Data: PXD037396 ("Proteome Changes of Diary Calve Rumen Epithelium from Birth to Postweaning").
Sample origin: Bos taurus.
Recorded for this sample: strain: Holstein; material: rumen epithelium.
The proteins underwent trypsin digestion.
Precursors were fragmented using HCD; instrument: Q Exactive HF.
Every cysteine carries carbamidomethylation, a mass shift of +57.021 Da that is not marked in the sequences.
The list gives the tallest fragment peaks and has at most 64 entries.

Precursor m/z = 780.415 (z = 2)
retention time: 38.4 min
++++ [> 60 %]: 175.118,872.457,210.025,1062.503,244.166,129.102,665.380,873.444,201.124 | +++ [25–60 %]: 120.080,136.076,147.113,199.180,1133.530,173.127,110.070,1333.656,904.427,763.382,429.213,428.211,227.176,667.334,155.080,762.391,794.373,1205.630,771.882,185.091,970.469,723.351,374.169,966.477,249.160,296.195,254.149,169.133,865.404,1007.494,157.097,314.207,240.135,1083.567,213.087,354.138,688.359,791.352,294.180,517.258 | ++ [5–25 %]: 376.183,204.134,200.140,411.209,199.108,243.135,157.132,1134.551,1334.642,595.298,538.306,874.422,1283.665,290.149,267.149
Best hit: LLSLASALDDNKDGK
Confidence in the match: secure, 99%
Modifications: none; Formula: C66H114N18O25; Calculated mass: 1558.8203 Da; Backbone bonds with an ion: 8 of 14; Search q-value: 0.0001; Protein match: Mitochondrial proton/calcium exchanger protein (LETM1, Q0VCA3); Location: 661-675; Protein's organism: Bos taurus; Measured neutral mass: 1558.815 Da; Residues the ladder does not order: S6-A7, D9-D13
Matched peaks: y1-H2O at 129.102, y1 at 147.113, a2 at 199.180, y2 at 204.134, b2 at 227.176, b3-H2O at 296.195, b3 at 314.207, y13^2 at 667.334, y7 at 791.352, y8 at 904.427, y10 at 1062.503, y11 at 1133.530, y13 at 1333.656